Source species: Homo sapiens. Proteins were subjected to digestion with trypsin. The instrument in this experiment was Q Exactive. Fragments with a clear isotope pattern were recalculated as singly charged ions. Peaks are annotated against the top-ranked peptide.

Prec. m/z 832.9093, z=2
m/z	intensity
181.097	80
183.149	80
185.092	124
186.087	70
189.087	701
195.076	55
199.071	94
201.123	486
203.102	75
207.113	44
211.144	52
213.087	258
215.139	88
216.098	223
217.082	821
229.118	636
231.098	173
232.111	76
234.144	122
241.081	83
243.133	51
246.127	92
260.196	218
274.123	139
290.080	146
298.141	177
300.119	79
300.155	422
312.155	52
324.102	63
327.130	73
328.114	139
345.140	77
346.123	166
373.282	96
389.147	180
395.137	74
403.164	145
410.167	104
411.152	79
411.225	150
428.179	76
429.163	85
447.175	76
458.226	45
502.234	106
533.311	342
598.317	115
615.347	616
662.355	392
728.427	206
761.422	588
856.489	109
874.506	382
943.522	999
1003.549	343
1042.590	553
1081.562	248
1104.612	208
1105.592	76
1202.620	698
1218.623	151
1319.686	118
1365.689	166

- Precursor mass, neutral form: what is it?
  M = (m/z − 1.00728) × 2 = 1663.804 Da.

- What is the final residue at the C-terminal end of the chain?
  Lysine (K).

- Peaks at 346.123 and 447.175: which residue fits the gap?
  The interval measures 101.052 and matches threonine (T), residue mass 101.048.

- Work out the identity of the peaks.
  260.196,y2
373.282,y3
533.311,y4
662.355,y5
761.422,y6
874.506,y7
1003.549,y8
1218.623,y10
1319.686,y11
217.082,b2
346.123,b3
447.175,b4
856.489,y7-H2O
199.071,b2-H2O
328.114,b3-H2O
429.163,b4-H2O
189.087,a2
327.130,int ETN-H2O
345.140,int ETN
389.147,int VEC(+57.02)
403.164,int EC(+57.02)I
458.226,int NTEI
502.234,int IVEC(+57.02)

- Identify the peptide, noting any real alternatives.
  SEETNTEIVEC(+57.02)ILK (very strong)

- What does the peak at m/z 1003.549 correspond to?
  The ion at m/z 1003.549 is y8, corresponding to the last 8 residues (EIVECILK), charge 1+.